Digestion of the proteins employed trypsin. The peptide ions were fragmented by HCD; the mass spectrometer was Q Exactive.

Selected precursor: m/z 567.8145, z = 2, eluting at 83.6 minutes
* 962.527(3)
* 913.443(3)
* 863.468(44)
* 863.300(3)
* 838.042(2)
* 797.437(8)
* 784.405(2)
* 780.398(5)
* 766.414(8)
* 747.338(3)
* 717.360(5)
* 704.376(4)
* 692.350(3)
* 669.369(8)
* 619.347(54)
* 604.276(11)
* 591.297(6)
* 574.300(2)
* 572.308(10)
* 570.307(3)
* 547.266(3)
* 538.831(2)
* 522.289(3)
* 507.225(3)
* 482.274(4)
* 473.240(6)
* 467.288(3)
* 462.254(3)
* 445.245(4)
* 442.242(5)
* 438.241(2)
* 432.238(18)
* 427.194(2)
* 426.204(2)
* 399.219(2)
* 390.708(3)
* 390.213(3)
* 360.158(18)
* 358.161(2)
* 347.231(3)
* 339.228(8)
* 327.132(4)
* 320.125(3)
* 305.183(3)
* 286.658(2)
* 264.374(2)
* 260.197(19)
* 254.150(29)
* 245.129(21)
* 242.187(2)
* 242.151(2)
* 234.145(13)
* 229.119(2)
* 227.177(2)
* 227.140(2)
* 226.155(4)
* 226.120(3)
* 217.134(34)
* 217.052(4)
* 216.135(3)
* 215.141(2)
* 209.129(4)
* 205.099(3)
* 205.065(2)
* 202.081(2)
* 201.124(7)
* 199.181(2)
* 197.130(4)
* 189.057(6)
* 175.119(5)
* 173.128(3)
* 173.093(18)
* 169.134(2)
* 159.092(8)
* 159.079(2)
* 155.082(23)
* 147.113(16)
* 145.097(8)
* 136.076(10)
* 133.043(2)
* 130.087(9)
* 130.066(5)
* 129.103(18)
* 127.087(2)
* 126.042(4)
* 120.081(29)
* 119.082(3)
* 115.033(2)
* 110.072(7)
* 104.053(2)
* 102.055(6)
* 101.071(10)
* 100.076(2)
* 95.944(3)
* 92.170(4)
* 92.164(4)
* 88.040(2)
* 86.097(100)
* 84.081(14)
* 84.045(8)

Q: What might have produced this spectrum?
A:
  ATVPFPFDIK (confidence 0.99)

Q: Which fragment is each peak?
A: 84.081 -> imm. K-NH3; 86.097 -> imm. L/I; 88.040 -> imm. D; 120.081 -> imm. F; 129.103 -> y1-H2O; 130.087 -> y1-NH3; 145.097 -> a2; 147.113 -> y1; 155.082 -> b2-H2O; 169.134 -> internal VP-CO; 173.093 -> b2; 173.128 -> internal TV-CO; 197.130 -> internal VP; 201.124 -> internal TV; 217.134 -> internal PF-CO; 229.119 -> internal DI; 242.187 -> y2-H2O; 245.129 -> internal PF; 254.150 -> b3-H2O; 260.197 -> y2; 360.158 -> internal PFD; 432.238 -> y7^2; 445.245 -> internal TVPF; 473.240 -> internal PFDI; 507.225 -> internal FPFD; 522.289 -> y4; 604.276 -> internal PFPFD; 619.347 -> y5; 717.360 -> internal PFPFDI; 766.414 -> y6; 863.468 -> y7; 962.527 -> y8

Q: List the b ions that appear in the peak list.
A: b2.

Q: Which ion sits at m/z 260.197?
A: The ion y2 gives the peak at m/z 260.197; it corresponds to the last 2 residues (IK), charge 1+.